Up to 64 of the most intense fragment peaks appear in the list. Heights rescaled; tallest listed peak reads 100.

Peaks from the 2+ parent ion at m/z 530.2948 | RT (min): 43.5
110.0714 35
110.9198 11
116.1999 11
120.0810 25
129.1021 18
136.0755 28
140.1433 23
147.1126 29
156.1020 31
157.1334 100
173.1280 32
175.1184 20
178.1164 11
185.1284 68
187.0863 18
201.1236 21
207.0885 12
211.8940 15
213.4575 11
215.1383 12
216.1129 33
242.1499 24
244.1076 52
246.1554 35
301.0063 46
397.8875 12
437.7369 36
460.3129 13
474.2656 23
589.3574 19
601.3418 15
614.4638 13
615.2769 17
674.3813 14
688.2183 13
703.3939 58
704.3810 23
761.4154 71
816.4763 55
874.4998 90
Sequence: GWINEK[+72.0211]LK
Confidence: probable
Could also be: nothing close
PTMs: lactylation on K6; Formula: C49H78N12O14; Precursor error: -0.9 ppm; Matched intensity: 23%; Backbone bonds with an ion: 5 of 7; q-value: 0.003; Stretches of unproven order: G1-W2, K6-L7
Fragment assignments:
* 703.39 = y5
* 816.48 = y6
* 244.11 = b2
* 216.11 = a2
* 147.11 = y1
* 589.36 = y4
* 129.10 = y1-H2O
* 460.31 = y3

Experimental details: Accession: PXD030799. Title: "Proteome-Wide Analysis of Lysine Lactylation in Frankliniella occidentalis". Sample species: Frankliniella sp. BIOUG14947-G11. The sample: material: whole insect; extract: anti-lactyllysine immunoaffinity enrichment. The protease here was trypsin. Mass spectrometer Q Exactive HF, fragmentation HCD.